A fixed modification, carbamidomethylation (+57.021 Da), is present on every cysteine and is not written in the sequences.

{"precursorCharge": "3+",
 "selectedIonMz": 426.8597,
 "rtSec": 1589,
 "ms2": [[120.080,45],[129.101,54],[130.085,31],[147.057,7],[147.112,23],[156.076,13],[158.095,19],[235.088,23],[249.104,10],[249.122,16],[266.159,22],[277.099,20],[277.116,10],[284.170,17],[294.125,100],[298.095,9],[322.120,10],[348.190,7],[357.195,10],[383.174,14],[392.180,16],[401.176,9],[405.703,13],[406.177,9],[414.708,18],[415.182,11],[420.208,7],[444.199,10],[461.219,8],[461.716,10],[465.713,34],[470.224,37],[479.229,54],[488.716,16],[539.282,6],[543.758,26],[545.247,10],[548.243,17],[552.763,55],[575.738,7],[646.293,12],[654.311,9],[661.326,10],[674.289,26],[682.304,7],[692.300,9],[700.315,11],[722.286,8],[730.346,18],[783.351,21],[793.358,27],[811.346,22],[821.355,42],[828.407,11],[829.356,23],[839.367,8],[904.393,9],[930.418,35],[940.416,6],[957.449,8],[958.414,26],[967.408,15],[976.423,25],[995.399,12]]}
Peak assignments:
147.112 → y1+
284.170 → y2+
444.199 → y3+
357.195 → y5++
828.407 → y6+
414.708 → y6++
957.449 → y7+
479.229 → y7++
552.763 → y8++
322.120 → b2+
722.286 → b5+
995.399 → b7+
129.101 → y1-H2O+
130.085 → y1-NH3+
266.159 → y2-H2O+
405.703 → y6-H2O++
940.416 → y7-NH3+
470.224 → y7-H2O++
543.758 → y8-H2O++
147.057 → a1+
294.125 → a2+
967.408 → a7+
249.122 → int(FE-CO)
277.116 → int(FE)
298.095 → int(CH)
401.176 → int(EDR)
545.247 → int(DRLC)
548.243 → int(FEDR)
120.080 → immonium F
Assignment: (+43.01)-MFEDRLCHK - strong, 85%
Mods: carbamylation on the N-terminus
Precursor error: -5.7 ppm
Share of listed intensity explained: 54%
Cleavages seen: 8 of 8
Species: Schistosoma japonicum

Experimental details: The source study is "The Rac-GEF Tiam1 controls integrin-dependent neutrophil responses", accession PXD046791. The origin of the sample is Mus musculus. Sample details: material: neutrophils; treatment: fMLP; bait GST-Rac1-G15A; extract: GST-Rac1-G15A pull-down, high-pH reversed-phase fractions. Proteins were digested with trypsin. Instrument: Orbitrap Fusion Lumos (fragmentation by HCD).